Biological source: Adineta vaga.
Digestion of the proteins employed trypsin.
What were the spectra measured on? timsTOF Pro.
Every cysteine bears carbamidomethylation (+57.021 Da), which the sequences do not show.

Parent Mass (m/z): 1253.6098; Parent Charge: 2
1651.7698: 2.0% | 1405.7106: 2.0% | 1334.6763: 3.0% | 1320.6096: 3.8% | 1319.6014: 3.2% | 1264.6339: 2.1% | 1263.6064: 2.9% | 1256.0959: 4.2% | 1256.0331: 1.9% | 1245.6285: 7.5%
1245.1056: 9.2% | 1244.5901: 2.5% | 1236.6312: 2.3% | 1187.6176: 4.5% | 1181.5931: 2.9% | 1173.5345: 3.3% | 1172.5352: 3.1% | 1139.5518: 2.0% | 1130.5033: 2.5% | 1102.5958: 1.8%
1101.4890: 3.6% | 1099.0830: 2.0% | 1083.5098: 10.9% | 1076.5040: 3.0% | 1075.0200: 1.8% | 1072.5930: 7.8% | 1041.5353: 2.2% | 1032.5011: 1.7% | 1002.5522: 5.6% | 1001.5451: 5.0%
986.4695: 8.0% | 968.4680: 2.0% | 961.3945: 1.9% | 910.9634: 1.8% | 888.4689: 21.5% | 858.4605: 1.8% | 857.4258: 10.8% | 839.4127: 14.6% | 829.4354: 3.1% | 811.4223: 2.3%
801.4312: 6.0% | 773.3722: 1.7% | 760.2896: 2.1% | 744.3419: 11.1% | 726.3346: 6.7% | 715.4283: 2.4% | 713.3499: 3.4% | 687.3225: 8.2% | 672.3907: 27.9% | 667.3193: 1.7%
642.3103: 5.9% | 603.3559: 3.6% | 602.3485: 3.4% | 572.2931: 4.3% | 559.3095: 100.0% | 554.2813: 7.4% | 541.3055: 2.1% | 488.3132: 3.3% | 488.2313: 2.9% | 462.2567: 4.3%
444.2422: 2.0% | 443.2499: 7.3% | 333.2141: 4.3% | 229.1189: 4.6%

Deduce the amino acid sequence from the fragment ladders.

For the precursor at m/z 1253.6098 in charge state 2+, the neutral mass is 2505.205 Da.

y series, C-terminal end first, starting from the mass of water plus a proton (19.018):
y? 333.2141: +314.1963 = a gap that this step does not resolve
y? 462.2567: +129.0426 = E
y? 559.3095: +97.0528 = P
y? 672.3907: +113.0812 = L/I
y? 801.4312: +129.0405 = E
y? 888.4689: +87.0377 = S
y? 1001.5451: +113.0762 = L/I
y? 1072.5930: +71.0479 = A
y? 1187.6176: +115.0246 = D
y? 1334.6763: +147.0587 = F
y? 1405.7106: +71.0343 = A
From the final y ion to the whole peptide (MH+): 1100.50 = a gap that this step does not resolve

From the N-terminus, the b series, with one proton (1.007) as its origin:
b2 229.1189: +228.1116 = a gap that fits D + L/I, or E + V, or M + P (order open)
b4 443.2499: +214.1310 = a gap that fits L/I + T (order open)
b5 572.2931: +129.0432 = E
b6 687.3225: +115.0294 = D
b7 744.3419: +57.0194 = G
b8 857.4258: +113.0839 = L/I
b9 986.4695: +129.0437 = E
b10 1101.4890: +115.0195 = D
b11 1172.5352: +71.0462 = A
b12 1319.6014: +147.0662 = F

The steps fix <228.1116><214.1310>EDGLEDAFDALSELPE<314.1963>, where a mass stands for residues that they leave open. I and L are not distinguished.

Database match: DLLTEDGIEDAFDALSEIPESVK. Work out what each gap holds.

DL accounts for the 228.1116 gap (calc. 228.111).
LT accounts for the 214.1310 gap (calc. 214.132).
SVK accounts for the 314.1963 gap (calc. 314.195).
The whole peptide comes to 2505.201 Da, against 2505.205 measured.

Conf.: 99%
Identified fragments: 559.3095 y5, 672.3907 y6, 888.4689 y8, 839.4127 b8-H2O, 744.3419 b7, 857.4258 b8, 1245.1056 precursor-NH3^2, 687.3225 b6, 986.4695 b9, 1072.5930 y10, 554.2813 b5-H2O, 443.2499 b4, 726.3346 b7-H2O, 801.4312 y7, 1002.5522 y9 13C, 1001.5451 y9, 229.1189 b2, 1187.6176 y11, 572.2931 b5, 462.2567 y4, 333.2141 y3, 1320.6096 b12 13C, 1101.4890 b10, 1173.5345 b11 13C, 1319.6014 b12, 829.4354 a8, 1172.5352 b11, 1334.6763 y12, 1405.7106 y13, 1139.5518 y21^2, 444.2422 y4-H2O